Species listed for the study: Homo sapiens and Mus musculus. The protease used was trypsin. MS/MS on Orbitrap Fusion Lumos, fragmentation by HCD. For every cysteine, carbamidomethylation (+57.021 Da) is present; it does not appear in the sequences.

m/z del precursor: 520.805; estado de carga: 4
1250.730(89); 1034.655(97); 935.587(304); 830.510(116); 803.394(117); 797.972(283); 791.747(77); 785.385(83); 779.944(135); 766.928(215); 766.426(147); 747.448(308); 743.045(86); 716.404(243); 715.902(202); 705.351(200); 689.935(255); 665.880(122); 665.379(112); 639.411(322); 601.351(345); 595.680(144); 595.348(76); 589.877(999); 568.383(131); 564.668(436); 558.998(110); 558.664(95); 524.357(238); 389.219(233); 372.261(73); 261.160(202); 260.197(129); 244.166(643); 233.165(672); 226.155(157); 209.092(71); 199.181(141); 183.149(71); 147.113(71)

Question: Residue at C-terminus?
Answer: Lysine [K].

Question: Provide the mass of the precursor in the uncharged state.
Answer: The neutral mass is 2079.191 Da, from (m/z − 1.00728) × 4.

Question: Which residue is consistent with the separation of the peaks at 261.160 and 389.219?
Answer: With a residue mass of 128.059, glutamine (Q) matches the gap of 128.059.

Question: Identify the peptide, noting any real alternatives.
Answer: FIQPTDTVMIRPLPVKPK (prob. 99%)

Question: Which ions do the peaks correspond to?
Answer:
* 147.113 = y1+
* 226.155 = y2-H2O+
* 233.165 = a2+
* 244.166 = y2+
* 261.160 = b2+
* 372.261 = y3+
* 389.219 = b3+
* 524.357 = y9++
* 564.668 = y15+++
* 568.383 = y5+
* 589.877 = y10++
* 639.411 = y11++
* 689.935 = y12++
* 747.448 = y13++
* 785.385 = b7-H2O+
* 797.972 = y14++
* 803.394 = b7+

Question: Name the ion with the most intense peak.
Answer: Identity of m/z 589.877: y10++ - the last 10 residues (MIRPLPVKPK), charge 2+.

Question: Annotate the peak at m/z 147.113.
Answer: The identity of the m/z 147.113 peak is y1+: the last residue (K), charge 1+.

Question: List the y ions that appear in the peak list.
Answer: y1, y2, y3, y5, y9, y10, y11, y12, y13, y14 and y15.